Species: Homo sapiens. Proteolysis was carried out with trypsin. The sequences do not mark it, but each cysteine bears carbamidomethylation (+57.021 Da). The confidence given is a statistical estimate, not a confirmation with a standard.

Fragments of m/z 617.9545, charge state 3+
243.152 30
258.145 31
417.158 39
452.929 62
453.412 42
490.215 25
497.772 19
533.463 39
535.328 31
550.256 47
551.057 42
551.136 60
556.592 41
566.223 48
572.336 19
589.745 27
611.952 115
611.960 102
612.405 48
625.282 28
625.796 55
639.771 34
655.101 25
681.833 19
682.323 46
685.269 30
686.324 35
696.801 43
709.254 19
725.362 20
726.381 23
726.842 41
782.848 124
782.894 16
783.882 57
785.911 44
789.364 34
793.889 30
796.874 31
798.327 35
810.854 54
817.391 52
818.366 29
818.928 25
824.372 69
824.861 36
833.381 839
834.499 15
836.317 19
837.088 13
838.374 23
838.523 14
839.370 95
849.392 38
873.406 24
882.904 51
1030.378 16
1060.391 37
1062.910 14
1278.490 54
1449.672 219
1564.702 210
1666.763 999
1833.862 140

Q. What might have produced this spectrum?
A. {"SVTDSIRDEY[Phospho]AFLQK": 0.99}

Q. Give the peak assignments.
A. 258.145 -> y(2)-NH3 | 490.215 -> b(5) | 535.328 -> y(4) | 611.952 -> p-H2O+++ | 625.282 -> y(9)++ | 681.833 -> y(10)++ | 782.848 -> y(12)++ | 824.372 -> y(13)-H2O++ | 824.861 -> y(13)-NH3++ | 833.381 -> y(13)++ | 849.392 -> y(6) | 882.904 -> y(14)++ | 1449.672 -> y(11) | 1564.702 -> y(12)

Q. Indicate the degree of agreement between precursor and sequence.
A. Calculation gives m/z 617.9557, hence an error of -1.9 ppm.

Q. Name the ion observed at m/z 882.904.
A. m/z 882.904 is due to y(14)++, that is, the last 14 residues (VTDSIRDEYAFLQK), charge 2+.

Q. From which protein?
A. Dynamin-1-like protein (DNM1L, O00429), residues 257 to 271.